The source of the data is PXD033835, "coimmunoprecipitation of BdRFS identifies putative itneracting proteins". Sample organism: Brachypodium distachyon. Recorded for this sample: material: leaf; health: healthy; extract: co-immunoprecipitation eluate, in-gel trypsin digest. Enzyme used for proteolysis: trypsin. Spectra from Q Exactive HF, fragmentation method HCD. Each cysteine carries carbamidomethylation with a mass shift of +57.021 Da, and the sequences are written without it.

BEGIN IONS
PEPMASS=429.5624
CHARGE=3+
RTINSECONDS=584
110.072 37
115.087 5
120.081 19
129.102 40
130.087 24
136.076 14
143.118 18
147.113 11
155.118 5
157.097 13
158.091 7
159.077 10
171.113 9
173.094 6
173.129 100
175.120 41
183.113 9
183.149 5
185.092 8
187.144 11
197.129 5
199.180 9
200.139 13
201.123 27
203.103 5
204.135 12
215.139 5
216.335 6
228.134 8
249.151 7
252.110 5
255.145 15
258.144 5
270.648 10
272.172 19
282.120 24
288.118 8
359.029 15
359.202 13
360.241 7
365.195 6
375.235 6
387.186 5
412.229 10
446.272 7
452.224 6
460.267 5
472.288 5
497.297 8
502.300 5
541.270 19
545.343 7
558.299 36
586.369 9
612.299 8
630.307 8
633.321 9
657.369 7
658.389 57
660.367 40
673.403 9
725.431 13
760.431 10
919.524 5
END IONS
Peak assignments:
175.120	y1+ +R
272.172	y2+ +P
359.202	y3+ +S
558.299	y5+ +QA
657.369	y6+ +V
159.077	b2+ +TG
288.118	b3+ +E
387.186	b4+ +V
630.307	b7+ +TAA
158.091	y1-NH3+
255.145	y2-NH3+
412.229	y4-H2O+
270.648	y5-H2O++
541.270	b6-H2O+
612.299	b7-H2O+
ID: TGEVTAAVQASPR
Conf.: 0.99
PTMs: none
Theoretical neutral mass: 1285.6626 Da
Share of listed intensity explained: 24%
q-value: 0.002
Termini: one end was not made by the enzyme